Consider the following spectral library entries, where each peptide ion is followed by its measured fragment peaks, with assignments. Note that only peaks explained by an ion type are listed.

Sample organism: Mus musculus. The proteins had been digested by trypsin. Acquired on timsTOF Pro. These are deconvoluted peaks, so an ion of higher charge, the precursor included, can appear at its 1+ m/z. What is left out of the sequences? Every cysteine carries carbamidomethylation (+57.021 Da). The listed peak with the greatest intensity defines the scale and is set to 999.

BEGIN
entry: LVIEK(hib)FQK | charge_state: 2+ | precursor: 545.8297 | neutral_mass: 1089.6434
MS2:
m_z:213.160 int:12 ion:b2
m_z:422.240 int:22 ion:y3
m_z:636.369 int:65 ion:y4
m_z:748.381 int:15 ion:y5-NH3
m_z:765.415 int:199 ion:y5
m_z:860.489 int:11 ion:y6-H2O
m_z:861.476 int:45 ion:y6-NH3
m_z:878.497 int:999 ion:y6
m_z:944.540 int:11 ion:b7
m_z:977.571 int:77 ion:y7
m_z:1090.650 int:435 ion:p
END
Match probability: 0.90